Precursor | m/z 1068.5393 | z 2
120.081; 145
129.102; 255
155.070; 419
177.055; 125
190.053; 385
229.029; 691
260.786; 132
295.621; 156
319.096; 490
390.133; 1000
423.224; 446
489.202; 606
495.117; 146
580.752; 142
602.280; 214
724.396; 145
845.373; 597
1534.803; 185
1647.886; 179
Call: [Acetyl]-M[Oxidation]EAVLNELVSVEDLLKFE (probable, 90%)
Mods: acetylation on the N-terminus and oxidation on M1
Mass error: -3.2 ppm
Intensity explained: 66%
Cleavages seen: 7 of 17
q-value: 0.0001
Protein: Mitochondrial fission 1 protein (FIS1, Q9Y3D6)
Location: 1-18
Residues whose order the peaks leave open: N6-E7, L8-L15, K16-E18
Ions assigned:
120.081  Imm-F
190.053  b1
319.096  b2
390.133  b3
423.224  y3
489.202  b4
602.280  b5
845.373  b7
1534.803  y13
1647.886  y14

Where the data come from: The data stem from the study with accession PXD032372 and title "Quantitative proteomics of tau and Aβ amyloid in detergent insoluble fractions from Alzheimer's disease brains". Sample from Homo sapiens. Sample details: material: frontal cortex; clinical group: Alzheimer's disease. Protein digestion was performed with Lys-N. These are HCD spectra acquired on Orbitrap Eclipse.